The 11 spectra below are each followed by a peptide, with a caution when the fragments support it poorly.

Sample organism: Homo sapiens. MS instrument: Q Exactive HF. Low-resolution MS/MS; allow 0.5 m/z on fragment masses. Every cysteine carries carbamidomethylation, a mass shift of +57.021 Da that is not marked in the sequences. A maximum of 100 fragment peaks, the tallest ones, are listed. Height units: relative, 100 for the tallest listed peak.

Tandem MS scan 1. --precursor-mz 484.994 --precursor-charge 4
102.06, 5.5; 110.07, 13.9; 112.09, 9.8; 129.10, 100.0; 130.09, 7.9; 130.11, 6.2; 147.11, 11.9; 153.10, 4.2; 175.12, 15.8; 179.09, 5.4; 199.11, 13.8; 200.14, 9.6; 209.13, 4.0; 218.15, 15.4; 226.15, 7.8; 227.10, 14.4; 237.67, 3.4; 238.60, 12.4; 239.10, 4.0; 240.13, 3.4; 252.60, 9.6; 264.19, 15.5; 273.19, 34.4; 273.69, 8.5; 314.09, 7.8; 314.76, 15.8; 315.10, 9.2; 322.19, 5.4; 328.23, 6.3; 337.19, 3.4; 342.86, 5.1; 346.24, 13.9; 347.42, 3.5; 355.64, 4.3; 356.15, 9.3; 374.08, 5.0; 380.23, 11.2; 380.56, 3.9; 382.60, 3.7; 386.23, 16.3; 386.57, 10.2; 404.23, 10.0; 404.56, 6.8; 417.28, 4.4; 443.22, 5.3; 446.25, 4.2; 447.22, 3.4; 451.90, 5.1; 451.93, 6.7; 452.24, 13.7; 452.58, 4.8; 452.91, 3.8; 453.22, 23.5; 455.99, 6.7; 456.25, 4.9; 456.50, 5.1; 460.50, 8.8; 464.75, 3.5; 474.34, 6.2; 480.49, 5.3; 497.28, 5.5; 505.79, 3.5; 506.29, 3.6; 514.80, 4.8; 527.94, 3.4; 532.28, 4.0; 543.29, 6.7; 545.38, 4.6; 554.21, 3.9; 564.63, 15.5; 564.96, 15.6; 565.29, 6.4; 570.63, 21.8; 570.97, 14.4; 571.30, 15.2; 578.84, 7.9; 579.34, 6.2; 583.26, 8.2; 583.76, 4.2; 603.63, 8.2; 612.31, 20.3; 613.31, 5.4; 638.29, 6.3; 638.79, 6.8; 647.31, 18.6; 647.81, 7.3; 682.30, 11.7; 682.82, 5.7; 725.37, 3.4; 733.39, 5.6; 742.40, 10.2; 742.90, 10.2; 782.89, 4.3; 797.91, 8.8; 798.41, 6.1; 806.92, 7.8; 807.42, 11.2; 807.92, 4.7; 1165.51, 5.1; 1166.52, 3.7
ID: no confident match

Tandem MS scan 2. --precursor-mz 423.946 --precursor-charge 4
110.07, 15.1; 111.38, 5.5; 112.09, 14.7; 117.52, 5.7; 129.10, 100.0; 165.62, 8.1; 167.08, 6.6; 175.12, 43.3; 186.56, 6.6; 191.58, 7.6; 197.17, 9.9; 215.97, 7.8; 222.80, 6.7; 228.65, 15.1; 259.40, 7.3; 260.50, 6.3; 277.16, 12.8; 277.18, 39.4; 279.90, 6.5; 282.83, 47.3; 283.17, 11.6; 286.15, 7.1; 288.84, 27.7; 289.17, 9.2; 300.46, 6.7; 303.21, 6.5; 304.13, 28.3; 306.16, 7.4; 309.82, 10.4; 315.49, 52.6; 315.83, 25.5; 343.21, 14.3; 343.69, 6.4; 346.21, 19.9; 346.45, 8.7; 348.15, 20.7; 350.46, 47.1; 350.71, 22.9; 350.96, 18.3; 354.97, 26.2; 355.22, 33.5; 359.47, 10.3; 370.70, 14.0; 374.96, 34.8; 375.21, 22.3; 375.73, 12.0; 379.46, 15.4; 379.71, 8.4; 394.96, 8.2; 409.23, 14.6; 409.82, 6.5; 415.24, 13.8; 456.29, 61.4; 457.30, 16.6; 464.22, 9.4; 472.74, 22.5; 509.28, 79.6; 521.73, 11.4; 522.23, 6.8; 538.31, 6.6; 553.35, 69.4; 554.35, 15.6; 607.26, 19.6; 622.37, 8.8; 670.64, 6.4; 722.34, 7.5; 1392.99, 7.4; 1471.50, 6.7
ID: not identified

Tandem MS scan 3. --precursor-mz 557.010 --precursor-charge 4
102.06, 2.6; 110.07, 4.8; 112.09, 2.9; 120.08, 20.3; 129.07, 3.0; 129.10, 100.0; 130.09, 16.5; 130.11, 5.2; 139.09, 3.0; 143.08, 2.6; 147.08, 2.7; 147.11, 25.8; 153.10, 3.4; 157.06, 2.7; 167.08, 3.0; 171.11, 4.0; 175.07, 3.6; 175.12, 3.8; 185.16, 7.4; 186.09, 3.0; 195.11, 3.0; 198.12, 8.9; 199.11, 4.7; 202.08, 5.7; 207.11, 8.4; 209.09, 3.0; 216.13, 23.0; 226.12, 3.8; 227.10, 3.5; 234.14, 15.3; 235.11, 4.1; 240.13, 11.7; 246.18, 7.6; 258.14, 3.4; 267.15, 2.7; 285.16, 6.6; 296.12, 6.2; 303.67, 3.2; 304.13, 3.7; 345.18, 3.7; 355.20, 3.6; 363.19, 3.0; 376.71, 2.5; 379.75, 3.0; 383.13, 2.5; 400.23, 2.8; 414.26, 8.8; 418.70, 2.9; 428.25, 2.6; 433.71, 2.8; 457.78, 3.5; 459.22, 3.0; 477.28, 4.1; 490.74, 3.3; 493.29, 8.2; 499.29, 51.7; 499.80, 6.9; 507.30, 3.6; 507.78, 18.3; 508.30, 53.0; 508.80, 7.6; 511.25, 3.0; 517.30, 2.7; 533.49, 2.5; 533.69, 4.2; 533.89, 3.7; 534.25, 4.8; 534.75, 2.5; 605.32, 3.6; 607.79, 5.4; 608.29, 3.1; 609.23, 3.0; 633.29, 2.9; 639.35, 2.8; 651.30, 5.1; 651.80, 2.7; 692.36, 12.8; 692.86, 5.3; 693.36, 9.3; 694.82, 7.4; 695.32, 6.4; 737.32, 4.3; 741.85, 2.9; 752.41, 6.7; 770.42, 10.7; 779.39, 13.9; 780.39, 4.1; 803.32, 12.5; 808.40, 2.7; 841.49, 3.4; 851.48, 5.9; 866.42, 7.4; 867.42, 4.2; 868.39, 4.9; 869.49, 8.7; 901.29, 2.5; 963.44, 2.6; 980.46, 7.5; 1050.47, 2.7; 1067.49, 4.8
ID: RAVSACQEIQAIFT[Phospho]QKS[Phospho]K (outside chance); RAVS[Phospho]ACQEIQAIFT[Phospho]QKSK (outside chance); PEAIKCVACET[Phospho]PKPGTCVK (outside chance); RAVS[Phospho]ACQEIQAIFTQKS[Phospho]K (outside chance)
Fragment annotation for the first candidate: immonium F 120.08; a1 or y1-18 129.10; y1 147.11; y2-98 216.13; b4 414.26; b9-18^2 499.29; b9^2 508.30; b14-98^2 779.39

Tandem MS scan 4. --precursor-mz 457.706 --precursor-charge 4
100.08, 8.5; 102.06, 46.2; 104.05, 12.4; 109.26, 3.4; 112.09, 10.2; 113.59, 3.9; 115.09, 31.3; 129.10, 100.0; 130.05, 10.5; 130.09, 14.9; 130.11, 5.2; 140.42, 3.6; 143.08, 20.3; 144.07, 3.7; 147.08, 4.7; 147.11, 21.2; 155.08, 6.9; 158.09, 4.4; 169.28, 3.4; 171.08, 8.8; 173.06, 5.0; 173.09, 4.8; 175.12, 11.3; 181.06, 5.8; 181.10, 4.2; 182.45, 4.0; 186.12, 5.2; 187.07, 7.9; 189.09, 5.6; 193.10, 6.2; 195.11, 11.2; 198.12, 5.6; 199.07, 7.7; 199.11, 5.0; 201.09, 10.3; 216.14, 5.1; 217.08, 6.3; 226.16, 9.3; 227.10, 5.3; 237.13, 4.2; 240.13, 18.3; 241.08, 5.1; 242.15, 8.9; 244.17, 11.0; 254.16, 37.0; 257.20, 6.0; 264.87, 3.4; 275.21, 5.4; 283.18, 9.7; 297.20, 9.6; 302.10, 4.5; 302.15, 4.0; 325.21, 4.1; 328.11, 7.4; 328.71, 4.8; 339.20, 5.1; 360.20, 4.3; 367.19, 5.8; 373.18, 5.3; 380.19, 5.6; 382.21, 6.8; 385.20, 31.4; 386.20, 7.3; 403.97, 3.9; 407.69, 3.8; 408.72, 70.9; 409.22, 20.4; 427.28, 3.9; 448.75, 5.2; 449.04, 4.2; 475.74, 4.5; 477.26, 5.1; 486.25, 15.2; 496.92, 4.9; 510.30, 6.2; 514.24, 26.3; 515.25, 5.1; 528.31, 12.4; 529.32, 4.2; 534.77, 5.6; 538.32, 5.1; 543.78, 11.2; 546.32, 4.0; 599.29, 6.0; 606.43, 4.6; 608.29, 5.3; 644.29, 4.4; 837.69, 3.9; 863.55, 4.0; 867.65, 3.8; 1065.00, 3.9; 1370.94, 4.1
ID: unknown

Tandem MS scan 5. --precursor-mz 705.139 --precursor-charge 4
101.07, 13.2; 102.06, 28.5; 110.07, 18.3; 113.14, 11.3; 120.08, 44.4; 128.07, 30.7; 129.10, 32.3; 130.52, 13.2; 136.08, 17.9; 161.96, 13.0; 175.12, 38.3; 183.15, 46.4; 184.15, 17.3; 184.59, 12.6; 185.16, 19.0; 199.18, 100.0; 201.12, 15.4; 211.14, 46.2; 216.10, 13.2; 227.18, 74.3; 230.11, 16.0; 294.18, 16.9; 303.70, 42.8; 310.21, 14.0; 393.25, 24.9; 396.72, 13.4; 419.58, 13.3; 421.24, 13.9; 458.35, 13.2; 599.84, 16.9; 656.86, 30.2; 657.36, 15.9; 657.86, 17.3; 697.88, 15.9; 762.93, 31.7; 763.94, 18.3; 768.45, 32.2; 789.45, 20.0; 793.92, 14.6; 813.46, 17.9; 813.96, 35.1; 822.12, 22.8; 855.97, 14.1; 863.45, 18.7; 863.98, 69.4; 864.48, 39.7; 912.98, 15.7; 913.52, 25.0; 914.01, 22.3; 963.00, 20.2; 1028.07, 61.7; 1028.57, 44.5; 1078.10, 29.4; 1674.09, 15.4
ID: LLEPLVTQVTTLVNTNSKGPS[Phospho]NKKR (uncertain); LLEPLVTQVTTLVNT[Phospho]NSKGPSNKKR (outside chance); LLEPLVTQVTTLVNTNS[Phospho]KGPSNKKR (outside chance)
Fragment annotation for the first candidate: y1 175.12; a2 199.18; y3^2 216.10; b2 227.18; y11-98^2 599.84; y12-98^2 656.86; y14-98^2 762.93; y7-98 768.45; y21^3 789.45; y15-98^2 813.96; y16-98^2 863.98; y16^2 or b17^2 912.98; y17^2 963.00; y19-98^2 1028.07

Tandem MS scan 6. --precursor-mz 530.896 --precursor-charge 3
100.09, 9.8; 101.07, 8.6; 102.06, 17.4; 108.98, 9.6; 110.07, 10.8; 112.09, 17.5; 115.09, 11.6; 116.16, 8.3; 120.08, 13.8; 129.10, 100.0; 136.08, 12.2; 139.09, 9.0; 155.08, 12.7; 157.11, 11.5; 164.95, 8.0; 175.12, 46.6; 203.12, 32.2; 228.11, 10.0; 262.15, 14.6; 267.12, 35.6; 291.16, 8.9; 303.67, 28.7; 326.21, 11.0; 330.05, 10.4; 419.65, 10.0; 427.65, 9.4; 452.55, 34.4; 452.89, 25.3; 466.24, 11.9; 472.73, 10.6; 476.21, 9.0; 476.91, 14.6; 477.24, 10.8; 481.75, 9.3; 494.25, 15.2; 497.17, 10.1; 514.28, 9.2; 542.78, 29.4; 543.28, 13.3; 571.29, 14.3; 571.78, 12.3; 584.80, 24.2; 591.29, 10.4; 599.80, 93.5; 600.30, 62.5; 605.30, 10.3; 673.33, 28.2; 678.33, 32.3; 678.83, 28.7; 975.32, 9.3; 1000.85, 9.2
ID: M[Oxidation]FGGPGT[Phospho]ASRPSSSR (uncertain); M[Oxidation]FGGPGTAS[Phospho]RPSSSR (outside chance); M[Oxidation]FGGPGTASRPSS[Phospho]SR (outside chance); M[Oxidation]FGGPGTASRPS[Phospho]SSR (outside chance)
Fragment annotation for the first candidate: immonium F 120.08; y1-18 157.11; y1 175.12; y2 262.15; a2 267.12; y10-98^2 494.25; y10^2 543.28; y12-98^2 571.29; y13-98^2 599.80; y14-98^2 673.33

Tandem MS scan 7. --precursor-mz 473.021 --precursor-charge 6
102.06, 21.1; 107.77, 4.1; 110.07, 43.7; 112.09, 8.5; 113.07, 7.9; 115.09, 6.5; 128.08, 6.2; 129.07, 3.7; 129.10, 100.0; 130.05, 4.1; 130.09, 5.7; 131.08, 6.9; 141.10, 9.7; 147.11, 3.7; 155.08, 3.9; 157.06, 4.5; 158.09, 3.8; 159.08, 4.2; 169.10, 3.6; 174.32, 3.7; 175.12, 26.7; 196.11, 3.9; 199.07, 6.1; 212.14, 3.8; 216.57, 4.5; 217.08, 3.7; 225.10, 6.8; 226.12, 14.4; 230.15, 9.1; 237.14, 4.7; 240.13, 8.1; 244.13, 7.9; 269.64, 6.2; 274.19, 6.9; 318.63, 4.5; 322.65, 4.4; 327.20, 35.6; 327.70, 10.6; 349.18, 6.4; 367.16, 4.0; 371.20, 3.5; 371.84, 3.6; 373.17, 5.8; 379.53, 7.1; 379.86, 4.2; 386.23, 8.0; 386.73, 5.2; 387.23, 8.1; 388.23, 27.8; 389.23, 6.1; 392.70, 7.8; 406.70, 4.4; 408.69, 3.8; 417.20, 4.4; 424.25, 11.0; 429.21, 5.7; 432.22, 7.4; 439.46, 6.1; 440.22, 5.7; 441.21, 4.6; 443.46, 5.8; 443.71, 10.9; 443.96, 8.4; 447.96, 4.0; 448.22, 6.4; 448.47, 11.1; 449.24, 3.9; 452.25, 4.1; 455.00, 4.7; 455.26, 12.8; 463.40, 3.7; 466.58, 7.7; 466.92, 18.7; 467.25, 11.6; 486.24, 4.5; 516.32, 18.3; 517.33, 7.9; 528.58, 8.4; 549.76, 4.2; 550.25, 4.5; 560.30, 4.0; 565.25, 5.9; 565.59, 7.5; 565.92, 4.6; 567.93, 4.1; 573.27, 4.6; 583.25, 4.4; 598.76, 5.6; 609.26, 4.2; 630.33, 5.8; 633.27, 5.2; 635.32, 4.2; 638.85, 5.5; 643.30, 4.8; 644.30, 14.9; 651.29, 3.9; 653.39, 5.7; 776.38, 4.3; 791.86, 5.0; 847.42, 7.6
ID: unknown

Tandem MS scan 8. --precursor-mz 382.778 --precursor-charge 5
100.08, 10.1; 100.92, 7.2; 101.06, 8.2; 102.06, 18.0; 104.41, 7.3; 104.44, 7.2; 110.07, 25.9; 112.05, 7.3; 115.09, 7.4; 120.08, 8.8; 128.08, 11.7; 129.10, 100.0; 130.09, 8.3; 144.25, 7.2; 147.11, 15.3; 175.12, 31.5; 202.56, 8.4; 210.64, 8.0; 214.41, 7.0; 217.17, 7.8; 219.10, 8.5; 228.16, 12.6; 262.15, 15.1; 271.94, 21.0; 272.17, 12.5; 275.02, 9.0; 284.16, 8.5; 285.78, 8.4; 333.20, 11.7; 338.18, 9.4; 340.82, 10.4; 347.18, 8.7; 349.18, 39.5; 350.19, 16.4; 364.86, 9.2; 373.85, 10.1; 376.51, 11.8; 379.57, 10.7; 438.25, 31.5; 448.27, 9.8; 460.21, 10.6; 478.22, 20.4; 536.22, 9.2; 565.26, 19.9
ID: RKSHSRGYS[Phospho]EHGWSR (outside chance); RKSHSRGY[Phospho]SEHGWSR (outside chance); RKS[Phospho]HSRGYSEHGWSR (outside chance); RKSHS[Phospho]RGYSEHGWSR (outside chance)
Fragment annotation for the first candidate: immonium H 110.07; a1 129.10; y1 175.12; y2 262.15; y3 448.27

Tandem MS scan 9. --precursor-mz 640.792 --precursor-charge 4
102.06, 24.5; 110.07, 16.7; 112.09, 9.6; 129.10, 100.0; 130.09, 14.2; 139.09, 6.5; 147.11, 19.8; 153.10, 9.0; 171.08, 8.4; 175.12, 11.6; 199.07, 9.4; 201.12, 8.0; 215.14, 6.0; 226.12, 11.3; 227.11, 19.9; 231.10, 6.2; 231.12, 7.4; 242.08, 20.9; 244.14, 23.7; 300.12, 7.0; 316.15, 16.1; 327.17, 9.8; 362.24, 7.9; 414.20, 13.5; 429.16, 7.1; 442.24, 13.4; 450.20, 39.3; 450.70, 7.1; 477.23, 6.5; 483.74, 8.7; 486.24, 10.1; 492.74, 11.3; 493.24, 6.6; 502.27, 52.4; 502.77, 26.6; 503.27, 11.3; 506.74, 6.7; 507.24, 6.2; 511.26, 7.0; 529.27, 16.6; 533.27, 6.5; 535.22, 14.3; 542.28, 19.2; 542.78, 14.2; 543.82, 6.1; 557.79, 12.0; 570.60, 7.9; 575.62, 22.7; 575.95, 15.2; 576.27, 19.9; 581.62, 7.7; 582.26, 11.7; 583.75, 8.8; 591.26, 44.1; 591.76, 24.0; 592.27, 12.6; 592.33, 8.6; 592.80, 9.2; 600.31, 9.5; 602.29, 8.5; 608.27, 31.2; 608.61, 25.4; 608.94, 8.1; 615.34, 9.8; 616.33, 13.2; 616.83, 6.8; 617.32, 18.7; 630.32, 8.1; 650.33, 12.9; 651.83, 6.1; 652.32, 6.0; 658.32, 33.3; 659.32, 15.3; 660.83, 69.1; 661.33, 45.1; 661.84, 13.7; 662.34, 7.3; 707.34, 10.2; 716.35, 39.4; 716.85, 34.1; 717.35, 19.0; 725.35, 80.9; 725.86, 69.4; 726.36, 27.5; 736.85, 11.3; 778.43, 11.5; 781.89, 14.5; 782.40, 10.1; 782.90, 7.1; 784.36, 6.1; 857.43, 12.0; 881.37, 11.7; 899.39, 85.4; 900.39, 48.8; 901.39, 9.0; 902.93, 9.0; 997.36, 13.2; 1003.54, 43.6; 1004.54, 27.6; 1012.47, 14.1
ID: not identified

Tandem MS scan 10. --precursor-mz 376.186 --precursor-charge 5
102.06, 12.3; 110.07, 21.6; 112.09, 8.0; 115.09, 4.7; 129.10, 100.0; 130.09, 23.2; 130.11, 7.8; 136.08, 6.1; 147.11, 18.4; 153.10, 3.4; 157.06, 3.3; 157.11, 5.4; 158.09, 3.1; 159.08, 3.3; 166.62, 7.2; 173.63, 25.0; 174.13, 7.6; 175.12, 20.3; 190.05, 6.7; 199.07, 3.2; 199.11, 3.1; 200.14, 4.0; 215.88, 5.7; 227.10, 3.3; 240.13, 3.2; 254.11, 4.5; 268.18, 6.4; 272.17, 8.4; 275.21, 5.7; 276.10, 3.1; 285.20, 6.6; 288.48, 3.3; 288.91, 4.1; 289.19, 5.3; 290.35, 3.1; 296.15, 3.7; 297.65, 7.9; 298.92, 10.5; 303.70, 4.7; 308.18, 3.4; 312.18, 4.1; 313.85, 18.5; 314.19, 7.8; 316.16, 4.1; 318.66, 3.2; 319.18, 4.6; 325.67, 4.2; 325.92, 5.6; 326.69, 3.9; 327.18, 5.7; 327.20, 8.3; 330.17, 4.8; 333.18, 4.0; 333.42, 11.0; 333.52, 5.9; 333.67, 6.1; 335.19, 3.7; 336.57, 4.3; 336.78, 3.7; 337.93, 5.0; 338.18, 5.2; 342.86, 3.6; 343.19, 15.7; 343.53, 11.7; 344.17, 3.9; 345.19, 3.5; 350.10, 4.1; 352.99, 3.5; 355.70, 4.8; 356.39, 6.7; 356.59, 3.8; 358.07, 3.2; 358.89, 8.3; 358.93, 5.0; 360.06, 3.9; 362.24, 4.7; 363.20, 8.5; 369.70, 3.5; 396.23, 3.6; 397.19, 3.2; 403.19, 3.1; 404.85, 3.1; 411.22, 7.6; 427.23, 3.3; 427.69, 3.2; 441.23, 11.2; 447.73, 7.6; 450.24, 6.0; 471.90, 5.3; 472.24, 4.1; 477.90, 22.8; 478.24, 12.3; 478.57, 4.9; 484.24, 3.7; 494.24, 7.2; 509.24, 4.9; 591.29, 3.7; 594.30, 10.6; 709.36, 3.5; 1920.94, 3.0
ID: unknown

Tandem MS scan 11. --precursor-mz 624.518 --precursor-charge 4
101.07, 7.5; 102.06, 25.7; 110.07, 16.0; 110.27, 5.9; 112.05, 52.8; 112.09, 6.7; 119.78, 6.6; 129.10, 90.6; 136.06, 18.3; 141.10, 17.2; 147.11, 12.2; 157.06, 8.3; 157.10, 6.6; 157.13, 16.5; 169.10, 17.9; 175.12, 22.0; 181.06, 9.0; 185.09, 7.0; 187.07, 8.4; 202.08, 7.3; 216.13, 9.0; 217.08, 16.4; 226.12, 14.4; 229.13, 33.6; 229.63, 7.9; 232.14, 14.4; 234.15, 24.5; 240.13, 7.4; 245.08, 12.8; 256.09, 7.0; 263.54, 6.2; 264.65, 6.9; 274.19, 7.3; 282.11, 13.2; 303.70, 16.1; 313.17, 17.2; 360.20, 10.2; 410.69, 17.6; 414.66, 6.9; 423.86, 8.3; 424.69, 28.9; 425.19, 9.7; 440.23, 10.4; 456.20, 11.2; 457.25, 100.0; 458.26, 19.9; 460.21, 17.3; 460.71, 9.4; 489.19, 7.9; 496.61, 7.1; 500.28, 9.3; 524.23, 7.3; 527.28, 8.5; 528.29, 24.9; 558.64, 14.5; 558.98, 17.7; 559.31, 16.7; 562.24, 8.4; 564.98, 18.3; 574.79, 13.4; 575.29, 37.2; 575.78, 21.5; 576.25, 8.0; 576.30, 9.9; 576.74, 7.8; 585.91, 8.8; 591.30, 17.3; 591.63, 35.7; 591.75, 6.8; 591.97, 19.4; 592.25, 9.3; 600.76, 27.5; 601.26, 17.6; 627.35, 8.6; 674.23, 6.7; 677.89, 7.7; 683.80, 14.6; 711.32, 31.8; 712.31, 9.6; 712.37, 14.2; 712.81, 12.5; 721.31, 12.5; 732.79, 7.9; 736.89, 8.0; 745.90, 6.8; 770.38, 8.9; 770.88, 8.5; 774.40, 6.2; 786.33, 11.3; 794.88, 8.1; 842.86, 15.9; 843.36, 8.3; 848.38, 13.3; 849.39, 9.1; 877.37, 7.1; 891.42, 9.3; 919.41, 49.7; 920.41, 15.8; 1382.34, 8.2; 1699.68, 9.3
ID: no confident match